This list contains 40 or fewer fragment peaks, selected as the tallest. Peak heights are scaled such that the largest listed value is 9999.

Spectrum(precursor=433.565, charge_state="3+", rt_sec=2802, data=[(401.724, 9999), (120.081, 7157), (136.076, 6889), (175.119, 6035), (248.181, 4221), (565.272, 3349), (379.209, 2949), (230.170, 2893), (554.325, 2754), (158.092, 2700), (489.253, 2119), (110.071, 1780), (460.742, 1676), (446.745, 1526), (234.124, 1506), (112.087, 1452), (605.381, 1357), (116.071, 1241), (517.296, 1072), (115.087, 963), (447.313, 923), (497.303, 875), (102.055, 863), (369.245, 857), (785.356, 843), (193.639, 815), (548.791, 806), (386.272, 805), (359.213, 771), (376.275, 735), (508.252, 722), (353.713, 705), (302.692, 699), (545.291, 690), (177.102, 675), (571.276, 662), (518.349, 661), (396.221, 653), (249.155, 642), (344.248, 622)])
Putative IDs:
1. [TMT6plex]-RQGYGEGFR, 0.99
Bonds covered: 7 of 8 | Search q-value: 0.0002 | Residues whose order the peaks leave open: G3-Y4
Fragment assignments: 175.12 (y1) | 379.21 (y3) | 508.25 (y4) | 565.27 (y5) | 785.36 (y7) | 386.27 (b1) | 193.64 (b1²⁺) | 396.22 (b5²⁺) | 460.74 (b6²⁺) | 489.25 (b7²⁺) | 158.09 (y1-NH3) | 497.30 (b2-NH3) | 249.16 (b2-NH3²⁺) | 554.33 (b3-NH3) | 102.06 (imm. E) | 112.09 (imm. R-NH3) | 120.08 (imm. F) | 136.08 (imm. Y) | 230.17 (cleaved tag)

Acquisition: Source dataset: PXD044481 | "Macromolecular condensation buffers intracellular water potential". The specimen is from Mus musculus. Experimental condition: material: primary lung fibroblasts; tmt channels: control, hypoosmotic, hyperosmotic, low temperature, high temperature (duplicates) mixed in one run. Protease for the digest: trypsin. MS/MS on Q Exactive, fragmentation by HCD.